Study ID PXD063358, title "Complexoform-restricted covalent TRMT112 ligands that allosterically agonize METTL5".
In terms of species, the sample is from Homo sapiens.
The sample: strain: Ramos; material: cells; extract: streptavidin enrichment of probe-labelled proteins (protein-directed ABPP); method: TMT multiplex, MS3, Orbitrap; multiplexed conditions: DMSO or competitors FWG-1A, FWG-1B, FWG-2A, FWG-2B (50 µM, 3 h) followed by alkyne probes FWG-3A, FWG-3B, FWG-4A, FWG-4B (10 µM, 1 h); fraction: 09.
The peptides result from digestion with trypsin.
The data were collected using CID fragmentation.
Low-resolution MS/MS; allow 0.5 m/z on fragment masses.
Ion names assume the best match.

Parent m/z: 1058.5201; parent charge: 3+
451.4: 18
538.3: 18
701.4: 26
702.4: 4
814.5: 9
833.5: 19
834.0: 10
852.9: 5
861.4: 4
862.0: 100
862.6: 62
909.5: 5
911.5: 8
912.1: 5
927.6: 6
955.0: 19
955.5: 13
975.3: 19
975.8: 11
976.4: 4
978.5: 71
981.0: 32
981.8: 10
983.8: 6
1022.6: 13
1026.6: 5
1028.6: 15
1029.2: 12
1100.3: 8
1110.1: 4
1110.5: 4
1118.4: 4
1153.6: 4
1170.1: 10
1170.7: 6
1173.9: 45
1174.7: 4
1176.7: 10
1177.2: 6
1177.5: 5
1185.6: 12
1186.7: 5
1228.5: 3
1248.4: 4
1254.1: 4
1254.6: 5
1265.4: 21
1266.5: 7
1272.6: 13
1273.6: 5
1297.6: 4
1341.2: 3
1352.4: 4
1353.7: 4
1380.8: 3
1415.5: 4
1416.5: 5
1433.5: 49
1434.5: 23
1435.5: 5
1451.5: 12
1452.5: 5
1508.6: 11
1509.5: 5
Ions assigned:
* 451.4 = y1
* 538.3 = y2
* 701.4 = y3
* 814.5 = y4
* 927.6 = y5
* 1026.6 = y6
* 1380.8 = y10
* 833.5 = y13^2
* 862.0 = y14^2
* 911.5 = y15^2
* 955.0 = y16^2
* 1028.6 = y17^2
* 1110.1 = y18^2
* 1153.6 = y19^2
* 1254.1 = y21^2
* 1297.6 = y22^2
* 1341.2 = y23^2
* 1118.4 = b10
* 1265.4 = b11
* 1352.4 = b12
* 1451.5 = b13
* 1508.6 = b14
* 909.5 = y5-H2O
* 852.9 = y14-H2O^2
* 1100.3 = b10-H2O
* 1248.4 = b11-NH3
* 1433.5 = b13-H2O
* 702.4 = y3 isotope
* 1266.5 = b11 isotope
* 1434.5 = b13-H2O isotope
* 1452.5 = b13 isotope
* 1509.5 = b14 isotope
Peptide call: (ac)-M(ox)ESSSSSNSYFSVGPTSPSAVVLLYSK(tmtpro) 99%
PTMs: acetylation on the N-terminus, oxidation on M1 and a TMTpro tag on K27
Theoretical neutral mass: 3172.5447 Da
Error: -2.0 ppm
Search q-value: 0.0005
From protein: Dihydroxyacetone phosphate acyltransferase (GNPAT, O15228)
Protein positions: 1-27
Taxon: Homo sapiens
Precursor neutral mass: 3172.538 Da
Residues the ladder does not order: M1-S4, S7-N8, P15-S17, P18-V21